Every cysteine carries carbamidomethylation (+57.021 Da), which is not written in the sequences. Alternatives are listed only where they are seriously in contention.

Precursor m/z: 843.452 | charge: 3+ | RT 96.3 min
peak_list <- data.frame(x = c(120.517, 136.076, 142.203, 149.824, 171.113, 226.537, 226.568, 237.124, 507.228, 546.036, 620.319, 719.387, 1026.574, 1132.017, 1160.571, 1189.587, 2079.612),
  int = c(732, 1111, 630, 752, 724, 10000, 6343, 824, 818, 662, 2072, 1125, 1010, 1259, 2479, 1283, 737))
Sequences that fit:
* GLGLELTTQLIAASPTNEVIATCR | probable, 90%
Chemical formula: C108H186N30O37S | Cleavages seen: 5 of 23 | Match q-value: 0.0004 | Protein: NAD-binding protein (FOMPIDRAFT_61833, S8FC83) | Protein positions: 14-37
Annotated peaks:
171.113,b2
620.319,y5
719.387,y6
1026.574,b10
1160.571,y10

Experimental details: organism=Fomitopsis pinicola. Digestion protease: trypsin. What were the spectra measured on? Orbitrap Exploris 480.